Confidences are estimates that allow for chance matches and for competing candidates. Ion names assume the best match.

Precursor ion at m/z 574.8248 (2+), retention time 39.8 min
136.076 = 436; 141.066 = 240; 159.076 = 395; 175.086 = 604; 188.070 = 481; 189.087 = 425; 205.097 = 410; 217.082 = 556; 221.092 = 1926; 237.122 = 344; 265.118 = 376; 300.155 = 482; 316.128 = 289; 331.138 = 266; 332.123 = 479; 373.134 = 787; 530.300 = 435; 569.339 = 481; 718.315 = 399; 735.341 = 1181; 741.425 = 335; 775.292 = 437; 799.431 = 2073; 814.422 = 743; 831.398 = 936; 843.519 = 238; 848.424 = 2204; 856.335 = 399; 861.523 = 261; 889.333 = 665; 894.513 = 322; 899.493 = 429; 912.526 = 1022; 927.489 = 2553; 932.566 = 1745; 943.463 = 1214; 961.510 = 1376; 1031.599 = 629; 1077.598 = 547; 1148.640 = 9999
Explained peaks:
- a2+, 189.087
- b2+, 217.082
- y2+, 237.122
- b9++, 530.300
- y7+, 861.523
- b8-H2O+, 894.513
- b8+, 912.526
- y8+, 932.566
- precursor+, 1148.640
Possible sequences:
- SEANIRKLFA, high, 99%
Chemical formula: C51H85N15O15; Share of listed intensity explained: 39%; Cleavages seen: 4 of 9; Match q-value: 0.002; Precursor neutral mass: 1147.635 Da; Residues whose order the peaks leave open: S1-E2, N4-L8

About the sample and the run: The analysed material came from Homo sapiens. Recorded for this sample: strain: C8166; material: T cell line cells; treatment: HIV-1 IIIB infection; extract: HLA class I-bound peptides (W6/32 immunoprecipitation). Data were acquired on peptides that had not been treated with a protease. Analysis was carried out on Orbitrap Fusion Lumos.